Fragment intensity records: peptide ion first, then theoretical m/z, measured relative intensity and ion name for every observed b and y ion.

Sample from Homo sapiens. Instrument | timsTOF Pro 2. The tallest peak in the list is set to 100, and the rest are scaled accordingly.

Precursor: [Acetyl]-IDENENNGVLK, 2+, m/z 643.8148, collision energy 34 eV
[260.197, 98%] (y2)
[359.265, 100%] (y3)
[644.373, 80%] (y6)
[887.458, 7%] (y8)
[928.364, 67%] (b8)

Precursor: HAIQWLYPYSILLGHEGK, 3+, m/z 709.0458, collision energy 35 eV
[209.103, 45%] (b2)
[433.758, 41%] (y8²⁺)
[527.257, 53%] (y5)
[607.332, 96%] (y11²⁺)
[636.325, 100%] (b5)
[640.341, 32%] (y6)
[688.864, 92%] (y12²⁺)
[743.398, 59%] (b12²⁺)
[749.409, 55%] (b6)
[753.425, 96%] (y7)
[828.451, 50%] (b14²⁺)
[838.446, 47%] (y14²⁺)
[866.509, 40%] (y8)
[912.473, 65%] (b7)
[953.541, 42%] (y9)
[961.502, 25%] (b16²⁺)
[1116.605, 53%] (y10)
[1172.589, 52%] (b9)
[1213.658, 47%] (y11)

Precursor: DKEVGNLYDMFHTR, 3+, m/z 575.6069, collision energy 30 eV
[373.172, 46%] (b3)
[403.684, 38%] (y6²⁺)
[413.226, 27%] (y3)
[472.240, 45%] (b4)
[485.216, 40%] (y7²⁺)
[529.262, 36%] (b5)
[541.758, 41%] (y8²⁺)
[560.294, 42%] (y4)
[598.779, 43%] (y9²⁺)
[627.290, 37%] (y10²⁺)
[643.305, 26%] (b6)
[676.824, 100%] (y11²⁺)
[691.334, 41%] (y5)
[741.346, 53%] (y12²⁺)
[756.389, 21%] (b7)
[806.361, 39%] (y6)
[969.425, 29%] (y7)
[1034.479, 23%] (b9)
[1082.509, 13%] (y8)

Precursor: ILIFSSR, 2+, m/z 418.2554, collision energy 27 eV
[227.175, 13%] (b2)
[262.151, 26%] (y2)
[349.183, 22%] (y3)
[496.251, 72%] (y4)
[609.336, 100%] (y5)
[722.420, 35%] (y6)

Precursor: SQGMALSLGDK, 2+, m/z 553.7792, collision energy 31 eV
[216.098, 93%] (b2)
[273.119, 91%] (b3)
[319.161, 67%] (y3)
[432.245, 74%] (y4)
[519.277, 95%] (y5)
[588.281, 100%] (b6)
[632.361, 84%] (y6)
[703.398, 98%] (y7)
[891.460, 99%] (y9)
[1019.519, 54%] (y10)

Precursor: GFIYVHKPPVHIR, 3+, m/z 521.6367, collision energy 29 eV
[318.181, 15%] (b3)
[359.722, 25%] (y6²⁺)
[425.262, 38%] (y3)
[481.245, 24%] (b4)
[492.299, 28%] (y8²⁺)
[520.290, 30%] (b9²⁺)
[524.330, 16%] (y4)
[541.833, 55%] (y9²⁺)
[580.313, 17%] (b5)
[621.383, 29%] (y5)
[623.364, 37%] (y10²⁺)
[679.906, 30%] (y11²⁺)
[717.372, 24%] (b6)
[718.436, 100%] (y6)
[845.467, 12%] (b7)
[846.531, 31%] (y7)
[983.590, 16%] (y8)

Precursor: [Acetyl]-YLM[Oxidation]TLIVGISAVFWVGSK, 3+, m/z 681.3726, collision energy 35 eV
[447.248, 85%] (y8²⁺)
[490.764, 28%] (y9²⁺)
[681.893, 70%] (y13²⁺)
[822.451, 71%] (y7)
[892.485, 19%] (b7)
[893.488, 32%] (y8)
[919.018, 4%] (y17²⁺)
[949.506, 37%] (b8)
[980.520, 43%] (y9)
[1062.590, 44%] (b9)
[1093.604, 33%] (y10)
[1149.622, 100%] (b10)

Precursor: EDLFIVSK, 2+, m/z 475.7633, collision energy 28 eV
[245.077, 85%] (b2)
[333.213, 100%] (y3)
[358.161, 70%] (b3)
[446.297, 76%] (y4)
[593.366, 68%] (y5)
[618.313, 51%] (b5)
[706.450, 56%] (y6)
[821.477, 66%] (y7)

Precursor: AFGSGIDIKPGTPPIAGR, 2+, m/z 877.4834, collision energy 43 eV
[363.166, 100%] (b4)
[610.367, 36%] (y6)
[648.299, 57%] (b7)
[711.415, 53%] (y7)
[761.383, 31%] (b8)
[768.436, 39%] (y8)
[865.489, 45%] (y9)
[889.478, 59%] (b9)
[993.584, 20%] (y10)
[1106.668, 19%] (y11)
[1221.695, 38%] (y12)

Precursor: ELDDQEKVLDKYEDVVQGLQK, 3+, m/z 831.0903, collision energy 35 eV
[445.277, 43%] (y4)
[653.854, 100%] (y11²⁺)
[657.333, 84%] (b11²⁺)
[672.404, 93%] (y6)
[767.909, 62%] (y13²⁺)
[881.491, 82%] (y15²⁺)
[886.499, 80%] (y8)
[1015.542, 52%] (y9)
[1178.605, 55%] (y10)
[1185.563, 78%] (b10)

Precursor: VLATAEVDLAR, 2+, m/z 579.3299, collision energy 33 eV
[385.245, 100%] (b4)
[684.393, 77%] (b7)
[702.378, 75%] (y6)
[773.415, 68%] (y7)
[799.420, 36%] (b8)
[874.463, 90%] (y8)
[945.500, 70%] (y9)

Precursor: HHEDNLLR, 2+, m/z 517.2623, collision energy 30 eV
[515.330, 87%] (y4)
[519.195, 100%] (b4)
[630.357, 74%] (y5)
[746.322, 34%] (b6)
[759.400, 89%] (y6)
[859.406, 67%] (b7)
[896.458, 73%] (y7)

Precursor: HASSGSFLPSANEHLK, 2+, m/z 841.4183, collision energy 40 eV
[209.103, 44%] (b2)
[260.197, 100%] (y2)
[383.167, 63%] (b4)
[397.256, 94%] (y3)
[640.341, 72%] (y5)
[674.289, 56%] (b7)
[787.373, 79%] (b8)
[884.426, 56%] (b9)
[895.463, 64%] (y8)
[1008.547, 59%] (y9)
[1042.495, 50%] (b11)
[1156.538, 40%] (b12)
[1242.648, 82%] (y11)
[1386.701, 66%] (y13)
[1473.733, 51%] (y14)

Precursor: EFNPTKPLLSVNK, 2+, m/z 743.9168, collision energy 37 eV
[261.156, 58%] (y2)
[277.118, 61%] (b2)
[360.224, 90%] (y3)
[391.161, 73%] (b3)
[447.256, 55%] (y4)
[560.340, 100%] (y5)
[589.262, 73%] (b5)
[770.477, 77%] (y7)
[898.572, 44%] (y8)
[999.620, 75%] (y9)
[1040.578, 67%] (b9)
[1096.672, 49%] (y10)
[1226.678, 34%] (b11)
[1340.721, 48%] (b12)